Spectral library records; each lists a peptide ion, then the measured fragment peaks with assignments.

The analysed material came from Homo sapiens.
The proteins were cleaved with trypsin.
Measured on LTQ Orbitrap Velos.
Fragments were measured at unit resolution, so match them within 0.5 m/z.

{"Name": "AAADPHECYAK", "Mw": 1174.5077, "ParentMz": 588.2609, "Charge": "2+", "data": [[213.96, 3, "b3+"], [257.99, 2], [329.09, 23, "b4+"], [375.60, 4, "y6++"], [381.22, 3, "y3+"], [415.13, 2, "y7-H2O++"], [424.15, 39, "y7++"], [424.68, 2], [481.69, 22, "y8++"], [484.25, 5, "y4+"], [517.18, 66, "y9++"], [517.77, 5], [544.22, 2], [550.49, 3], [552.67, 12, "y10++"], [557.98, 3], [563.24, 4, "b6+"], [565.56, 3], [566.49, 3], [569.18, 4], [570.10, 10], [570.81, 8], [571.43, 2], [573.42, 2], [574.99, 2], [576.19, 4], [578.23, 9], [579.05, 33, "parent-H2O++"], [579.87, 5], [613.22, 4, "y5+"], [692.30, 6, "b7+"], [750.26, 3, "y6+"], [795.31, 3, "b8+"], [847.34, 100, "y7+"], [848.30, 9, "y7+ M+1"], [958.28, 3, "b9+"], [962.36, 15, "y8+"], [1029.37, 11, "b10+"], [1033.44, 13, "y9+"], [1047.48, 2]]}
Probability: 99%